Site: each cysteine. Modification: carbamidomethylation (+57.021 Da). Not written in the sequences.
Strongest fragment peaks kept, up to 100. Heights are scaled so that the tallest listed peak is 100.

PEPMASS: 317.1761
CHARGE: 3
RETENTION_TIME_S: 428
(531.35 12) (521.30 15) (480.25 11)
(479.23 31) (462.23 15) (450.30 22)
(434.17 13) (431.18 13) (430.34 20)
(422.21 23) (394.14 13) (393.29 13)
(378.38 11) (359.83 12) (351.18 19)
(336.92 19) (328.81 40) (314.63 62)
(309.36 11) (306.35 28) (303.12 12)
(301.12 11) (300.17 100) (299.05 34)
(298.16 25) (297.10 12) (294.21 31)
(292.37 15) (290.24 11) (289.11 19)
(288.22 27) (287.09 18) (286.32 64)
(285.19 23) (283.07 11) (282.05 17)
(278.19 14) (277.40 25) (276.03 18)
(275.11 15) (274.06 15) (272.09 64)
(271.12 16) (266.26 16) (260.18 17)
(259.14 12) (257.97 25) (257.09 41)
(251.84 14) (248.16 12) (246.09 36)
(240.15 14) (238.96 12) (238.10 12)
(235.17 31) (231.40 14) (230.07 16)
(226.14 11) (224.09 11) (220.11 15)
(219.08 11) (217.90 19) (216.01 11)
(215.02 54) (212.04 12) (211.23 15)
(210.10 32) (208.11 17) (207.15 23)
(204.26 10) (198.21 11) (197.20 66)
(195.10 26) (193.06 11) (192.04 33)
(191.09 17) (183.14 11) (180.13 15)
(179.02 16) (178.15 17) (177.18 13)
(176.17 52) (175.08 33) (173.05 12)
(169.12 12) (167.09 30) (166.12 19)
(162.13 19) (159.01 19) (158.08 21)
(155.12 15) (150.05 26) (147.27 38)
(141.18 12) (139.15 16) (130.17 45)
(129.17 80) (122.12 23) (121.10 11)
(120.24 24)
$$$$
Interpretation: GHRAPHFK
Confidence in the match: 80%
Observed mass: 948.506 Da
Explained peaks:
147.27	y1
294.21	y2
300.17	y5++
195.10	b2
351.18	b3
176.17	b3++
422.21	b4
328.81	b6++
129.17	y1-H2O
167.09	a2
120.24	immonium F

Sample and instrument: Taxon: Sus scrofa domesticus. Sample details: strain: Duroc; material: seminal plasma extracellular vesicles; method: nano-LC C18, Orbitrap Fusion Lumos, positive mode, data-dependent acquisition. enzyme=trypsin. Peptide fragmentation: HCD. Fragment m/z values are accurate only to about 0.5.